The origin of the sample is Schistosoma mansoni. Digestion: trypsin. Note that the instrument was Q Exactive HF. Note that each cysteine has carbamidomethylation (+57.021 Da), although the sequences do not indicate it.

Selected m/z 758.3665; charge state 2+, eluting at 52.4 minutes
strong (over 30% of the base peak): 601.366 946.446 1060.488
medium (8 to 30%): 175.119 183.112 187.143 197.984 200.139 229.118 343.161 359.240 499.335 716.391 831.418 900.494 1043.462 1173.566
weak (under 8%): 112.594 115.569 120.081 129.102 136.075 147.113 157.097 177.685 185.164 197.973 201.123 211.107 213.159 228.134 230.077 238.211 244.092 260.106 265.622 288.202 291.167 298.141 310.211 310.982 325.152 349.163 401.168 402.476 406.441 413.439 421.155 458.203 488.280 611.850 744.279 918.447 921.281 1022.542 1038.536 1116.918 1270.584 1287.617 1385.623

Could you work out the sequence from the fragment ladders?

The neutral mass is 1514.718 Da for the 2+ precursor at m/z 758.3665.

The y ladder begins at 19.018 (water plus a proton) and is read from the C-terminus:
y1 175.119: +156.101 = R
y2 288.202: +113.083 = L/I
y3 359.240: +71.038 = A
y4 488.280: +129.040 = E
y5 601.366: +113.086 = L/I
y6 716.391: +115.025 = D
y7 831.418: +115.027 = D
y8 946.446: +115.028 = D
y9 1060.488: +114.042 = N
y10 1173.566: +113.078 = L/I
y11 1287.617: +114.051 = N
Intact peptide (MH+) less the final y ion: 228.11 = possibly D + L/I, or E + V, or M + P

The b series is read from the N-terminus and starts from a proton (1.007):
b2 229.118: +228.111 = possibly D + L/I, or E + V, or M + P
b3 343.161: +114.043 = N

So far the sequence reads (228.111 Da)NLNDDDLEALR, with masses in place of the unread parts. I and L are not distinguished.

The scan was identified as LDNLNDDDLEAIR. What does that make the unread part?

228.111: LD, 228.111 by calculation
The peptide's calculated mass is 1514.721 Da.

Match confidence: 99%
Peak annotations: y1 = 175.119, y2 = 288.202, y3 = 359.240, y4 = 488.280, y5 = 601.366, y6 = 716.391, y7 = 831.418, y8 = 946.446, y9 = 1060.488, y10 = 1173.566, y11 = 1287.617, b2 = 229.118, b3 = 343.161, y9-NH3 = 1043.462, y11-NH3 = 1270.584, y12-NH3 = 1385.623, b2-H2O = 211.107, b3-H2O = 325.152, a2 = 201.123, int. NL-CO = 200.139, int. NL = 228.134, int. DN = 230.077